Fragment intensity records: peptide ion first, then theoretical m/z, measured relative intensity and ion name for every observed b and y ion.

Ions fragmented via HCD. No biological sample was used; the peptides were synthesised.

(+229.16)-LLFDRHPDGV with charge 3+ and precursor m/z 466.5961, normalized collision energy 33
118.086	10	y1+
175.108	11	y2+
290.135	5	y3+
340.677	4	y6++
343.254	15	b1+
387.187	27	y4+
437.771	91	b5++
456.338	20	b2+
506.301	100	b6++
528.267	1	y9++
554.827	4	b7++
603.407	4	b3+
612.340	39	b8++
640.851	39	b9++
680.347	2	y6+
718.434	17	b4+
795.374	4	y7+
874.535	10	b5+
942.443	2	y8+

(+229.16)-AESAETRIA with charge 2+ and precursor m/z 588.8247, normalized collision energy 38
203.139	1	y2+
301.207	2	b1+
430.250	2	b2+
460.288	9	y4+
487.759	9	b7++
517.282	2	b3+
544.301	2	b8++
588.319	9	b4+
589.330	100	y5+
717.362	12	b5+
747.400	2	y7+
818.409	1	b6+
876.442	2	y8+

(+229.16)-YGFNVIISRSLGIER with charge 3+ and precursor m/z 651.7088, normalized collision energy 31
175.119	58	y1+
640.372	17	b9++
674.383	17	y6+
711.366	33	b4+
768.940	17	b12++
780.946	17	y14++
810.435	33	b5+
825.482	17	b13++
890.004	100	b14++
923.519	17	b6+

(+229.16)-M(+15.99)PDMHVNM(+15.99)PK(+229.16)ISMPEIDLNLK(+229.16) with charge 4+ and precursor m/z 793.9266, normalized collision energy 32
376.276	100	y1+
377.206	4	b1+
429.196	50	b5++
478.730	22	b6++
489.360	65	y2+
535.752	24	b7++
557.952	4	b10+++
585.850	13	y8++
589.285	22	b3+
595.647	7	b11+++
603.403	91	y3+
609.269	17	b8++
624.658	9	b12+++
668.338	15	b13+++
700.689	2	b14+++
716.487	33	y4+
720.326	15	b4+
743.703	15	b15+++
751.429	4	y11++
772.774	11	y16+++
781.398	9	b16+++
819.740	28	b17+++
831.514	43	y5+
836.425	9	b10++
857.385	9	b5+
862.140	2	y18+++
944.598	11	y6+
978.584	17	y13++
1002.003	7	b13++
1052.102	2	y14++
1073.640	4	y7+
1109.123	7	y15++
1170.693	15	y8+
1229.106	2	b17++

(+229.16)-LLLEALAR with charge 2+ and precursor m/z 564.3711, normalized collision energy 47
175.119	98	y1+
246.156	15	y2+
343.254	66	b1+
359.240	7	y3+
430.277	45	y4+
456.338	72	b2+
559.320	10	y5+
569.422	54	b3+
672.404	13	y6+
698.465	100	b4+
769.502	46	b5+
785.488	22	y7+
882.586	3	b6+

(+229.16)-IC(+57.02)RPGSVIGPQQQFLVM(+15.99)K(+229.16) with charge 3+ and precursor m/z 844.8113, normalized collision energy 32
311.693	3	y3++
330.197	7	b3++
343.254	14	b1+
376.276	41	y1+
450.750	3	b6++
500.284	7	b7++
503.285	3	b2+
523.311	34	y2+
556.826	14	b8++
585.337	17	b9++
622.380	34	y3+
633.858	7	y8++
659.386	7	b3+
682.384	7	y9++
697.892	34	b11++
710.895	3	y10++
735.464	31	y4+
761.922	55	b12++
767.437	3	y11++
813.460	10	b5+
825.951	100	b13++
882.532	28	y5+
899.485	76	b14++
900.492	17	b6+
956.027	59	b15++
999.561	14	b7+
1005.561	34	b16++
1010.591	14	y6+
1079.079	3	b17++
1095.590	21	y17++
1112.645	24	b8+
1138.649	10	y7+
1169.666	21	b9+
1394.778	10	b11+
1420.782	3	y10+
1522.836	7	b12+